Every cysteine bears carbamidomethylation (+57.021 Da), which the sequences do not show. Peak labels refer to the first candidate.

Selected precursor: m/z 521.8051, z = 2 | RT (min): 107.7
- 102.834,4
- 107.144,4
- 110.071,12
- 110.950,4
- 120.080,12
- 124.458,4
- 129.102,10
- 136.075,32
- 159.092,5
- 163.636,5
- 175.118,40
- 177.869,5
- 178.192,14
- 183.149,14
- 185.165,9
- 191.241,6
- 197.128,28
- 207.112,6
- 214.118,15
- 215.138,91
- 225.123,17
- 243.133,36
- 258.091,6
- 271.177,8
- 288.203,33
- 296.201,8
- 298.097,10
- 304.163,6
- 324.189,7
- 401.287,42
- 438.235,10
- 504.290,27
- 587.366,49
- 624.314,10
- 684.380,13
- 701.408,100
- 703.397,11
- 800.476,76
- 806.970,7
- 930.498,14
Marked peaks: 159.092 -> immonium W, 175.118 -> y1, 214.118 -> internal VN, 215.138 -> a2, 225.123 -> b2-H2O, 243.133 -> b2, 271.177 -> y2-NH3, 288.203 -> y2, 324.189 -> b3-H2O, 401.287 -> y3, 438.235 -> b4-H2O, 587.366 -> y4, 624.314 -> b5-H2O, 684.380 -> y5-NH3, 701.408 -> y5, 800.476 -> y6
Peptide: ELVNWLIR (prob. 99%)
Mods: none; Molecular formula: C49H79N13O12; Bond coverage: 6 of 7; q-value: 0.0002; Observed mass: 1041.596 Da; Order not shown by the fragments: E1-L2

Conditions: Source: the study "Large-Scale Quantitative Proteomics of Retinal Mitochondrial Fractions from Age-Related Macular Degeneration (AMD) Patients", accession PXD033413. Sample species: Homo sapiens. The sample: material: retinal pigment epithelium, organelle-enriched fraction; clinical group: no AMD (Minnesota Grading System stage 1). Proteolytic enzyme: trypsin. MS/MS acquired on Orbitrap Fusion Lumos.